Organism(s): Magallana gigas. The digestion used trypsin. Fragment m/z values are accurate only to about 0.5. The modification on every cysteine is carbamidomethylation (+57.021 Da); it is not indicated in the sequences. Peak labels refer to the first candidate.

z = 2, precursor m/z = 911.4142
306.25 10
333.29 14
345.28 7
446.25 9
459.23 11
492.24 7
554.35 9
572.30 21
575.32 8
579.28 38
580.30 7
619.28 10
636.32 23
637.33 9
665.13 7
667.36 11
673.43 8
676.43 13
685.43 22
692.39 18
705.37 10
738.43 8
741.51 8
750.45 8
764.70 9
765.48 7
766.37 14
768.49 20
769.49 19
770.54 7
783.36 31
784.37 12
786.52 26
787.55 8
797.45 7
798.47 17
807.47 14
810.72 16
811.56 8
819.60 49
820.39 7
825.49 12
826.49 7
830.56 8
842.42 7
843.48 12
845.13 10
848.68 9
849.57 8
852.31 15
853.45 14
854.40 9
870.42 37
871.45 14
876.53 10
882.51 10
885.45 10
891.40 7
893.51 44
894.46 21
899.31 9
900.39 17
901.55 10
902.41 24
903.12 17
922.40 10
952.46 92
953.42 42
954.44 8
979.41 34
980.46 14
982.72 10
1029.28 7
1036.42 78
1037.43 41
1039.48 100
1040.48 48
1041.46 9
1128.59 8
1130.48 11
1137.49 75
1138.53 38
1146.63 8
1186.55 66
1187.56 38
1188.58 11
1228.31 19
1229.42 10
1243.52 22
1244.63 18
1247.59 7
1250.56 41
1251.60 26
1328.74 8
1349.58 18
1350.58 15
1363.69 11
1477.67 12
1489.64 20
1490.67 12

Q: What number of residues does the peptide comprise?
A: Length: 15 residues.

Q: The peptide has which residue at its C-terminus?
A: R = arginine.

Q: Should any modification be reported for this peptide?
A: No.

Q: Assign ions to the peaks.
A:
mz,ion
306.25,y2
492.24,y4
579.28,y5
692.39,y6
952.46,y8
1039.48,y9
1186.55,y10
1349.58,y11
1477.67,y12
819.60,y13(2+)
345.28,b3
636.32,b5
783.36,b6
870.42,b7
1130.48,b9
1243.52,b10
619.28,b5-NH3
766.37,b6-NH3
852.31,b7-H2O
842.42,a7
902.41,p-H2O(2+)
580.30,y5 iso1
637.33,b5 iso1
784.37,b6 iso1
871.45,b7 iso1
953.42,y8 iso1
1040.48,y9 iso1
1187.56,y10 iso1
1244.63,b10 iso1
1350.58,y11 iso1

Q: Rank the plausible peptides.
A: ALCQYFSPYLSADMR
Conf.: high

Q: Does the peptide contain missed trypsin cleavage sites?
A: No missed sites.

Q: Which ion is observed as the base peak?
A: mz=1039.48; ion=y9; description=the last 9 residues (SPYLSADMR), charge 1+

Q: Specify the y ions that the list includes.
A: y2, y4, y5, y6, y8, y9, y10, y11, y12 and y13.